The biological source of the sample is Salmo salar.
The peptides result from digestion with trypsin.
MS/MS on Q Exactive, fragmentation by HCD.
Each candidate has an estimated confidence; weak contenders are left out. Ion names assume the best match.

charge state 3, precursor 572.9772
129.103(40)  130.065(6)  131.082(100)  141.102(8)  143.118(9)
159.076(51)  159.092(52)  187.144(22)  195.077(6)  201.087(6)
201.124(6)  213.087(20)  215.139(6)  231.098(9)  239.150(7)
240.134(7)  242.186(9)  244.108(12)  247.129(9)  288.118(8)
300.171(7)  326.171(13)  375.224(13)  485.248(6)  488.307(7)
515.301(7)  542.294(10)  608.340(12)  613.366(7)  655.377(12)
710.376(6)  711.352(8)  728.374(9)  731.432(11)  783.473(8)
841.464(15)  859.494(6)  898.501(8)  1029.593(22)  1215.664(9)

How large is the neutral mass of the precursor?
(m/z − 1.00728) × 3 = 1715.910 Da.

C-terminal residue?
L/I, that is, leucine or isoleucine.

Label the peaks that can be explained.
a2 (131.082), imm W (159.092), b2 (159.076), internal TL-CO (187.144), y9 (1029.593), internal ET-H2O (213.087), y3 (375.224), internal WG (244.108), y10(2+) (608.340), y6 (731.432), internal ET (231.098), y10 (1215.664), y2 (247.129), internal LK (242.186), b3 (288.118), y9(2+) (515.301), y4 (488.307), internal LW (300.171), y7 (859.494), internal AE (201.087), internal TL (215.139), internal WGIQ (485.248)

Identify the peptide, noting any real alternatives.
SAETLWGIQKDLKDI
Estimated confidence: 99%
Lower-ranked matches: none found

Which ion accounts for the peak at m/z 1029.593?
m/z: 1029.593 | Ion: y9 | Description: the last 9 residues (GIQKDLKDI), charge 1+

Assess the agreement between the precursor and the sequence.
theoretical_mz=572.9771; error=+0.2 ppm.